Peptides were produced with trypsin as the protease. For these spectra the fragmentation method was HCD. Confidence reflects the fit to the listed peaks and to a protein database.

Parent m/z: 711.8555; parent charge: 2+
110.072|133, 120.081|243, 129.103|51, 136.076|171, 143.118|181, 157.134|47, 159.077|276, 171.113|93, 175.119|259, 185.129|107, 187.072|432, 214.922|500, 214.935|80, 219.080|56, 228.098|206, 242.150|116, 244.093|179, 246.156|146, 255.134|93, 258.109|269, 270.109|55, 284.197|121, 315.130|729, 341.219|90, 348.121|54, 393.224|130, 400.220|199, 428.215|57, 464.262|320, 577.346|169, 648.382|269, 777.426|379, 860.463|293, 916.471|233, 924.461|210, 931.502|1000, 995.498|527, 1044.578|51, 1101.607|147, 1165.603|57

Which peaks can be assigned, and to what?
175.119: y1 +R, 246.156: y2 +A, 393.224: y3 +F, 464.262: y4 +A, 577.346: y5 +I, 648.382: y6 +A, 777.426: y7 +E, 924.461: y8 +M[Oxidation], 995.498: y9 +A, 1165.603: y11 +GI, 187.072: b2 +DA, 258.109: b3 +A, 315.130: b4 +G, 428.215: b5 +I, 860.463: y8-CH4SO, 931.502: y9-CH4SO, 1044.578: y10-CH4SO, 1101.607: y11-CH4SO, 159.077: a2, 400.220: a5, 143.118: int(GI-CO), 157.134: int(IA-CO), 171.113: int(GI), 185.129: int(IA), 219.080: int(AM[Oxidation]), 242.150: int(AGI), 348.121: int(AM[Oxidation]E), 120.081: immonium F

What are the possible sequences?
DAAGIAM[Oxidation]EAIAFAR, firm, 99%

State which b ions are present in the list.
b2, b3, b4 and b5.

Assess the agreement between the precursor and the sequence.
Referenced to the computed m/z of 711.8559, the error is -0.6 ppm.